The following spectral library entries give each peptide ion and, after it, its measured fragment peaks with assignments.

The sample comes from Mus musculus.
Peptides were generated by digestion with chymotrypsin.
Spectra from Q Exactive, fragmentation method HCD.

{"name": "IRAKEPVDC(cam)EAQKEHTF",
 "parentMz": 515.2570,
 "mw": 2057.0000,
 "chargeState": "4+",
 "masses": [133.043, 136.075, 166.086, 169.133, 182.081, 197.128, 229.154, 253.166, 267.110, 267.134, 270.193, 285.690, 290.681, 299.688, 312.156, 348.214, 358.256, 383.750, 386.190, 395.203, 397.749, 455.263, 462.982, 469.325, 473.990, 481.550, 481.884, 487.556, 506.244, 506.752, 510.754, 511.005, 521.285, 535.275, 535.782, 550.238, 553.302, 570.372, 580.361, 583.327, 588.634, 591.962, 594.301, 597.763, 597.965, 598.288, 598.372, 598.634, 599.798, 623.763, 632.770, 635.821, 637.654, 643.321, 657.821, 661.333, 673.291, 673.802, 682.299, 721.824, 730.831, 860.436, 872.459, 897.430],
 "heights": [342, 368, 499, 441, 139, 282, 142, 287, 155, 509, 146, 278, 935, 999, 125, 457, 136, 521, 125, 119, 150, 339, 130, 796, 161, 144, 321, 308, 134, 251, 885, 947, 116, 141, 263, 115, 131, 269, 275, 429, 507, 126, 149, 225, 270, 259, 958, 247, 432, 321, 312, 114, 303, 293, 365, 255, 137, 163, 281, 271, 498, 223, 145, 130],
 "assignment": ["immonium C(cam)", "", "y1", "int. PV-CO", "", "int. PV", "", "b2-NH3", "int. EH", "y2", "b2", "", "b5-H2O++", "b5++", "int. PVD", "b6++", "", "", "", "y6++", "b7++", "b8++", "", "b4", "", "", "", "y12+++", "", "", "prec-H2O++++", "prec-NH3++++", "", "b9++", "", "", "", "a5", "b5-H2O", "", "", "", "", "", "b15+++", "", "b5", "", "b10++", "y10-H2O++", "y10++", "", "", "y5-H2O", "", "y5", "y11-H2O++", "", "y11++", "y12-H2O++", "y12++", "y7", "", ""]}
Est. probability: 99%

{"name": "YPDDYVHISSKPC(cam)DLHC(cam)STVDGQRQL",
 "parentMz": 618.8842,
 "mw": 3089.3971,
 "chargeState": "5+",
 "masses": [133.042, 136.075, 147.043, 173.128, 185.091, 213.086, 223.154, 233.127, 251.149, 261.123, 328.113, 331.106, 364.155, 373.117, 394.124, 416.260, 445.686, 463.182, 491.175, 500.226, 544.323, 558.743, 562.247, 563.243, 571.774, 579.935, 588.936, 589.273, 590.245, 601.338, 601.435, 623.269, 630.256, 642.620, 650.808, 666.953, 696.648, 698.971, 699.322, 707.351, 716.365, 727.299, 729.328, 732.841, 733.093, 744.315, 753.313, 758.337, 776.666, 815.437, 816.429, 834.387, 840.382, 882.902, 890.379, 891.370, 893.406, 916.482, 925.419, 944.434, 1003.518, 1004.508, 1044.483, 1163.543],
 "heights": [46, 999, 123, 32, 13, 46, 33, 66, 61, 39, 70, 19, 33, 15, 12, 47, 32, 14, 81, 12, 33, 12, 17, 16, 18, 14, 32, 47, 48, 355, 15, 13, 34, 17, 12, 15, 31, 45, 59, 14, 576, 59, 17, 48, 43, 13, 12, 14, 13, 174, 70, 12, 43, 41, 32, 12, 53, 108, 19, 12, 70, 14, 33, 46],
 "assignment": ["immonium C(cam)", "immonium Y", "", "", "int. PD-CO", "int. PD", "int. HI-CO", "a2", "int. HI", "b2", "int. PDD", "", "", "int. PC(cam)D", "int. DDY", "y3", "b7++", "a4", "b4", "", "y4", "", "", "", "", "", "", "b10++", "int. PDDYV", "y5", "", "", "", "", "y11++", "", "b17+++", "", "", "y12++", "y6", "", "", "", "", "", "b6", "", "", "y7", "", "", "", "", "b7", "", "y15++", "y8", "", "b24+++", "y9", "", "y18++", "y10"]}
Est. probability: 99%

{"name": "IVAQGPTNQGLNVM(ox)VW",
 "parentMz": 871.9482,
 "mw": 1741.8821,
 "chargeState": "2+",
 "masses": [166.086, 171.110, 177.412, 185.164, 188.070, 205.095, 213.159, 219.115, 247.110, 284.196, 304.164, 361.153, 412.254, 451.196, 469.279, 646.850, 767.603, 782.376, 881.446, 892.446, 894.213, 909.475, 966.506, 968.475, 1019.289, 1080.558, 1193.642, 1194.623, 1389.554],
 "heights": [174, 105, 108, 240, 220, 636, 688, 999, 289, 199, 771, 204, 205, 126, 201, 270, 135, 129, 154, 118, 154, 143, 173, 156, 151, 158, 245, 187, 161],
 "assignment": ["", "", "", "a2", "", "y1", "b2", "int. VM(ox)-CO", "int. VM(ox)", "b3", "y2", "int. NVM(ox)", "b4", "y3", "b5", "", "", "", "", "b9-NH3", "", "b9", "b10", "", "", "", "b12", "", ""]}
Est. probability: 99%

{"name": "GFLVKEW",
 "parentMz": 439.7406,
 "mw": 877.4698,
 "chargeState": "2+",
 "masses": [130.064, 132.080, 146.059, 159.091, 183.148, 187.070, 187.086, 188.070, 205.096, 219.148, 242.185, 256.164, 274.165, 289.116, 301.189, 304.164, 334.138, 343.161, 399.791, 405.213, 421.831, 428.252, 433.207, 462.234, 472.220, 482.297, 490.228, 533.309, 547.324, 561.301, 571.285, 575.318, 589.296, 646.391, 674.384, 765.392],
 "heights": [14, 27, 125, 119, 11, 12, 22, 999, 301, 40, 37, 11, 15, 10, 14, 32, 147, 30, 11, 33, 13, 24, 62, 35, 15, 31, 48, 26, 25, 79, 15, 83, 57, 50, 87, 28],
 "assignment": ["", "", "", "immonium W", "", "", "b2-H2O", "", "b2", "", "", "", "", "", "", "", "y2", "", "", "", "", "", "", "y3", "", "", "", "", "", "y4", "", "", "", "a6", "b6", ""]}
Est. probability: 99%